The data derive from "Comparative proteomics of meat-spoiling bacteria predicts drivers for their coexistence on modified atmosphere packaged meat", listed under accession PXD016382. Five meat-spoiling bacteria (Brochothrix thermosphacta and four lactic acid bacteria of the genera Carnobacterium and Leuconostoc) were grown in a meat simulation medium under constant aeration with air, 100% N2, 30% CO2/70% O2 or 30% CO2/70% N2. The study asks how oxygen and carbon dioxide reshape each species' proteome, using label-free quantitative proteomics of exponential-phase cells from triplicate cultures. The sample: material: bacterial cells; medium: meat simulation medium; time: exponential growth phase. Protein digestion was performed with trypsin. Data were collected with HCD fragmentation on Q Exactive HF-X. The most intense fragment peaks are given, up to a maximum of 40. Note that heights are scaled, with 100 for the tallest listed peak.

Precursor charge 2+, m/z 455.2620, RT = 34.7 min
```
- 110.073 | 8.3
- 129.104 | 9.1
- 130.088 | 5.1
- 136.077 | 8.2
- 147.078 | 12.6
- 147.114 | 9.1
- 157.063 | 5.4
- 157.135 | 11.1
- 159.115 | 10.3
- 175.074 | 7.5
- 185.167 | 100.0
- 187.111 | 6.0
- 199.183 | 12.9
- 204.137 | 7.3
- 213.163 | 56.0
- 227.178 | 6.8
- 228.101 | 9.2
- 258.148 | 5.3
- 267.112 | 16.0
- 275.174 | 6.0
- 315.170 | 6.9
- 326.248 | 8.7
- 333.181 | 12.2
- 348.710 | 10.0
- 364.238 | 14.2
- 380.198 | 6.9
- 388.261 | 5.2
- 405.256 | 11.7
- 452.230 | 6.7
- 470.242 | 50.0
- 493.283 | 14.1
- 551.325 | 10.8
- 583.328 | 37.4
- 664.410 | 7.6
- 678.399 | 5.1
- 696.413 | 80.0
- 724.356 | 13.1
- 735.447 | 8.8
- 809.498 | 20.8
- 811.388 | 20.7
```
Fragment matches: y1-H2O at 129.104; y1-NH3 at 130.088; imm. Y at 136.077; a2 at 147.078; y1 at 147.114; b2-H2O at 157.063; b2 at 175.074; b3-H2O at 228.101; y2-NH3 at 258.148; y2 at 275.174; y3 at 388.261; y4 at 551.325; y5 at 664.410; y6 at 735.447
First choice: SSALYIQK
Posterior probability: 0.99
Other possibilities: nothing close
Mods: none | Chemical formula: C41H68N10O13 | Calculated monoisotopic mass: 908.4967 Da | Explained intensity: 17% | Organism: Leuconostoc gelidum | Neutral mass: 908.509 Da | Order not shown by the fragments: none